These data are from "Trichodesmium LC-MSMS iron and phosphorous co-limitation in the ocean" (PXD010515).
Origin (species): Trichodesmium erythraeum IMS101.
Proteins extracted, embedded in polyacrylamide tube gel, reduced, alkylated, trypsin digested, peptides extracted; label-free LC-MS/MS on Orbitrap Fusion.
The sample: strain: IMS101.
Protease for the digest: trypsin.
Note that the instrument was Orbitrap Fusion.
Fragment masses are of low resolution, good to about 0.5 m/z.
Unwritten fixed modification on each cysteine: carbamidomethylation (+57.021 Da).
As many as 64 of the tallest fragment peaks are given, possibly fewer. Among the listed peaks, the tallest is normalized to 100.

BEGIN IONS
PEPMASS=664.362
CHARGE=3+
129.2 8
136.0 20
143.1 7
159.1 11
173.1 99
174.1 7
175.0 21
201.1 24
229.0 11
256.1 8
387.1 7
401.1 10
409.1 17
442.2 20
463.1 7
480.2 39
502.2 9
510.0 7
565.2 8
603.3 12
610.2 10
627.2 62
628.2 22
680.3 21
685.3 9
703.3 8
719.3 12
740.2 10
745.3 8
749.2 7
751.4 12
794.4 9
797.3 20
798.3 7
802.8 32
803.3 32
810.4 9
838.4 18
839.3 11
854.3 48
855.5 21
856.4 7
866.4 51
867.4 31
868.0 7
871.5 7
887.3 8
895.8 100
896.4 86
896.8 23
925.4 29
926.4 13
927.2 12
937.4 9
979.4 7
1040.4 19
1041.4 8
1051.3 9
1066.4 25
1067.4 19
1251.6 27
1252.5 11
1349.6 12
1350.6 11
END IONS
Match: SLGEVRPVIDAGGLFAYAR (prob. 99%)
Calculated mass: 1990.0636 Da; Matched intensity: 62%; Bond coverage: 14 of 18; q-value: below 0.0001; Order taken from the database: S1-L2, V5-R6, P7-V8, Y17-A18
Fragment assignments: immonium Y (136.0), a2 (173.1), y1 (175.0), b2 (201.1), y2-NH3 (229.0), b4 (387.1), y3 (409.1), y4 (480.2), y5-NH3 (610.2), y5 (627.2), y5 13C (628.2), y6 (740.2), y15-NH3++ or y15-H2O++ (794.4), y7 (797.3), y7 13C (798.3), y15++ (803.3), a8 (810.4), b8 (838.4), b8 13C (839.3), y8 (854.3), y8 13C (855.5), y16++ (868.0), y17++ (895.8), y9 (925.4), y9 13C (926.4), y10 (1040.4), y10 13C (1041.4), b10 (1066.4), b10 13C (1067.4), b13 (1251.6), y13 (1349.6), y13 13C (1350.6)